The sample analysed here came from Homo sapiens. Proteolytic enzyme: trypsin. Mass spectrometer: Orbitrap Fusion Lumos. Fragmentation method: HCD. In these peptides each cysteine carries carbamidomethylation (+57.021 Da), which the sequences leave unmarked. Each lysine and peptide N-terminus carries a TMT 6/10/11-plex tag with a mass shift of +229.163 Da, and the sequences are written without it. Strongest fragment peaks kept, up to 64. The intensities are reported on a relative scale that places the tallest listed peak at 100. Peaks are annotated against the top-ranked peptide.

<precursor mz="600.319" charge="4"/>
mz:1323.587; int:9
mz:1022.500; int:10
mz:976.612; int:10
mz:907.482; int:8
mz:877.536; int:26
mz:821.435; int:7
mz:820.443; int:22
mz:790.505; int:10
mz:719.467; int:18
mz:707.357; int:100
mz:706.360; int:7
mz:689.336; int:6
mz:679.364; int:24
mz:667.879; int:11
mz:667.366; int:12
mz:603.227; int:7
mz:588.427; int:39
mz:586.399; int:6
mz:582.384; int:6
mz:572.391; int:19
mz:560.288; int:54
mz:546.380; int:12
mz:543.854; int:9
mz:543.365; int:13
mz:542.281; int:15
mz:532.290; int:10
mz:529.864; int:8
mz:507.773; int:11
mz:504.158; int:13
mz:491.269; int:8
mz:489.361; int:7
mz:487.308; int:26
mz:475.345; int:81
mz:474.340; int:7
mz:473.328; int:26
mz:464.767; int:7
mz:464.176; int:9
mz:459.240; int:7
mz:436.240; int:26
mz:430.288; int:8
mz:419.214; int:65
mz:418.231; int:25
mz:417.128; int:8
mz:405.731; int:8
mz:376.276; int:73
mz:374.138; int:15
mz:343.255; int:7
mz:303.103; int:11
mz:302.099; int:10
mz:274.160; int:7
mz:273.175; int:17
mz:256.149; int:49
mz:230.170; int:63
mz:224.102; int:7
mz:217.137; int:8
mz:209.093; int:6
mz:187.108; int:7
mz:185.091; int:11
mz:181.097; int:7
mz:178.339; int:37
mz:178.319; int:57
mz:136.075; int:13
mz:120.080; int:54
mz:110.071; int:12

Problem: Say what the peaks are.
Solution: b5 = 707.357 | y2 = 475.345 | y1 = 376.276 | intact tag = 230.170 | imm(F) = 120.080 | b4 = 560.288 | y3 = 588.427 | y6 = 877.536 | a5 = 679.364 | b6 = 820.443 | y4 = 719.467 | b4-H2O = 542.281 | DAD internal = 302.099 | y7 = 976.612 | y5 = 790.505 | b8 = 1022.500 | a4 = 532.290 | b11 = 1323.587 | b7 = 907.482 | DADD internal = 417.128 | b3 = 459.240 | VS internal = 187.108

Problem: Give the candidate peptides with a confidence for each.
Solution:
* DGGTFISDADDVVSAMIVK: 99%

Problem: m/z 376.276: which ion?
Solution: m/z 376.276 is y1: the last residue (K), charge 1+.

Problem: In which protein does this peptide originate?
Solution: Protein IWS1 homolog (IWS1, Q96ST2), residues 548 to 566.